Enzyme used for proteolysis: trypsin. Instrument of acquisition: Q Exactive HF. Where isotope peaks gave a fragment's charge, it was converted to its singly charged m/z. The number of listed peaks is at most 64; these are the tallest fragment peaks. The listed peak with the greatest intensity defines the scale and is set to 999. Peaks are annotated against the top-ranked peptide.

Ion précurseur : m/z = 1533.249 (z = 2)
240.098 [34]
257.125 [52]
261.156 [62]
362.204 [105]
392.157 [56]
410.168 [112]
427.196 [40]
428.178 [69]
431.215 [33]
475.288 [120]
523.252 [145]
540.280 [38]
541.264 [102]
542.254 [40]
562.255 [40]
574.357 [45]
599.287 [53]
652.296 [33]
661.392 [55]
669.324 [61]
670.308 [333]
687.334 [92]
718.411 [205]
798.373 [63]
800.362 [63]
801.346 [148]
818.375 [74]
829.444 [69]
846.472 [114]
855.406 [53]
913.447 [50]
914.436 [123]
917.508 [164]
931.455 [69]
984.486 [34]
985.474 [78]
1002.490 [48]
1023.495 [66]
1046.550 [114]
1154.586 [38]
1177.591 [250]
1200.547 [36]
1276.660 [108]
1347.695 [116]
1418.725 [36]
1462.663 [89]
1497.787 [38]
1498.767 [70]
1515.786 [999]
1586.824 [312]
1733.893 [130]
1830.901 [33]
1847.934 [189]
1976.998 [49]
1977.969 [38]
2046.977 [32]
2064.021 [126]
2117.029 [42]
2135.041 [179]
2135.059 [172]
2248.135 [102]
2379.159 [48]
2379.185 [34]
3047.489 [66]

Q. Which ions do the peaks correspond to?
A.
261.156	y2 +NK
362.204	y3 +T
475.288	y4 +L
574.357	y5 +V
661.392	y6 +S
718.411	y7 +G
846.472	y8 +Q
917.508	y9 +A
1046.550	y10 +E
1177.591	y11 +M
1276.660	y12 +V
1347.695	y13 +A
1418.725	y14 +A
1515.786	y15 +P
1586.824	y16 +A
1733.893	y17 +F
1847.934	y18 +N
2064.021	y20 +SE
2135.041	y21 +A
2248.135	y22 +I
2379.159	y23 +M
257.125	b2 +QQ
687.334	b6
818.375	b7 +M
931.455	b8 +I
1002.490	b9 +A
829.444	y8-17
1497.787	y15-18
1498.767	y15-17
1830.901	y18-17
2046.977	y20-17
1023.495	y20-18^2
2117.029	y21-18
240.098	b2-17
427.196	b4-18
428.178	b4-17
540.280	b5-18
541.264	b5-17
669.324	b6-18
670.308	b6-17
800.362	b7-18
801.346	b7-17
913.447	b8-18
914.436	b8-17
984.486	b9-18
985.474	b9-17
1462.663	b13-17
431.215	int(STLE)
599.287	int(PAAVME)

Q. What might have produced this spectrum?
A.
- QQSTLEMIASENFAPAAVMEAQGSVLTNK: very strong, 99%

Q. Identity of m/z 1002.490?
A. m/z 1002.490 corresponds to b9, i.e. the first 9 residues (QQSTLEMIA), charge 1+.

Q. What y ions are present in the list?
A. y2, y3, y4, y5, y6, y7, y8, y9, y10, y11, y12, y13, y14, y15, y16, y17, y18, y20, y21, y22 and y23.